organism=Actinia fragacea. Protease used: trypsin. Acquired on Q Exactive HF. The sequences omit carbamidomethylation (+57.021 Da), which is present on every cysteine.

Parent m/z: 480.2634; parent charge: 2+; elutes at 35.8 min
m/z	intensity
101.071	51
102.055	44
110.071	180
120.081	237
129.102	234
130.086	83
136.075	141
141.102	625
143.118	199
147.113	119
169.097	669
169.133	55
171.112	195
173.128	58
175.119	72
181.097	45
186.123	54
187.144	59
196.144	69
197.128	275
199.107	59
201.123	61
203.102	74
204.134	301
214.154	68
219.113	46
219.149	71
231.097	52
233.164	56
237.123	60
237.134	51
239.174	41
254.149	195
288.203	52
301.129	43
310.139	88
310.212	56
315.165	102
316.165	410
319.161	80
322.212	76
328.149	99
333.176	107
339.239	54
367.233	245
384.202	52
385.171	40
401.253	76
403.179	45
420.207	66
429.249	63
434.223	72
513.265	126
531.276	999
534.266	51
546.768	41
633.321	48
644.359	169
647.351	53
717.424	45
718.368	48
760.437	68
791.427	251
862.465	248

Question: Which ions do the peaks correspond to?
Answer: 102.06 = imm E, 120.08 = imm F, 129.10 = y(1)-H2O, 130.09 = y(1)-NH3, 141.10 = a(2), 147.11 = y(1), 169.10 = b(2), 171.11 = int(PT-CO), 181.10 = int(PT-H2O), 186.12 = y(2)-H2O, 199.11 = int(PT), 203.10 = int(TE-CO), 204.13 = y(2), 219.11 = int(AF), 231.10 = int(TE), 310.14 = int(PTE-H2O), 315.17 = y(3)-H2O, 316.17 = b(3), 328.15 = int(PTE), 333.18 = y(3), 385.17 = int(PTEG), 401.25 = a(4), 429.25 = b(4), 434.22 = y(4), 513.27 = y(5)-H2O, 531.28 = y(5), 644.36 = y(6), 791.43 = y(7), 862.47 = y(8)

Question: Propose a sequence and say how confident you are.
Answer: PAFLPTEGK (99%)